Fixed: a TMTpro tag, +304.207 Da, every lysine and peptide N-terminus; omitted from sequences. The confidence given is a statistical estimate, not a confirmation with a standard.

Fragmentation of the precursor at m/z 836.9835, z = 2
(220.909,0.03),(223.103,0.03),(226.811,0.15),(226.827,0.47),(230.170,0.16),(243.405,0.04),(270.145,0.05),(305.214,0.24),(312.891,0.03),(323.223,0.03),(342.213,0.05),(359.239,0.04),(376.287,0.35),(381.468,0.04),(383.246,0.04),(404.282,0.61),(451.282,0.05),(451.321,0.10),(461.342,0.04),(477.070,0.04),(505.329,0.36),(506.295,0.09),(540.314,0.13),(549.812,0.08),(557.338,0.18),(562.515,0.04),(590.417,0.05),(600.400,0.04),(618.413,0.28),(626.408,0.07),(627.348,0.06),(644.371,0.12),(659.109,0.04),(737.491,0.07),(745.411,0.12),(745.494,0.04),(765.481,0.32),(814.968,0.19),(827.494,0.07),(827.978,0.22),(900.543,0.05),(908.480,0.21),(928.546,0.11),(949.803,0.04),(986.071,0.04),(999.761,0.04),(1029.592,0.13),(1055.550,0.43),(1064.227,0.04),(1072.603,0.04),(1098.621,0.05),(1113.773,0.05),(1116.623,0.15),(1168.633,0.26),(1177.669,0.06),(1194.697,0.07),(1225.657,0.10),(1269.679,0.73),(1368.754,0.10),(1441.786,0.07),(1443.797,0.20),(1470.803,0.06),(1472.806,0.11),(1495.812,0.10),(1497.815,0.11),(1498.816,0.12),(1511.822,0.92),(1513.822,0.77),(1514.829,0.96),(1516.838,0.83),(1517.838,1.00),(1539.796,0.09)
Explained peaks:
ion	m/z
y3 +AIR	359.239
y5 +PT	557.338
y6 +S	644.371
y7 +T	745.411
y8 +Y	908.480
y9 +F	1055.550
y10 +I	1168.633
y11 +T	1269.679
b1 +V	404.282
b2 +T	505.329
b3 +I	618.413
b4 +F	765.481
b5 +Y	928.546
b6 +T	1029.592
b7 +S	1116.623
y3-NH3	342.213
y5-NH3	540.314
y6-NH3	627.348
b3-H2O	600.400
b7-H2O	1098.621
a1	376.287
a3	590.417
a4	737.491
a5	900.543
p-H2O++	827.978
int. PTA	270.145
whole tag	305.214
Leading candidate: VTIFYTSPTAIR 0.99
Precursor mass error: +0.2 ppm
Explained intensity: 41%
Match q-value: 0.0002
Neutral mass: 1671.952 Da

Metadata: The sample material stems from Bdellovibrio bacteriovorus HD100. Protease used: trypsin. Measured on Orbitrap Fusion Lumos.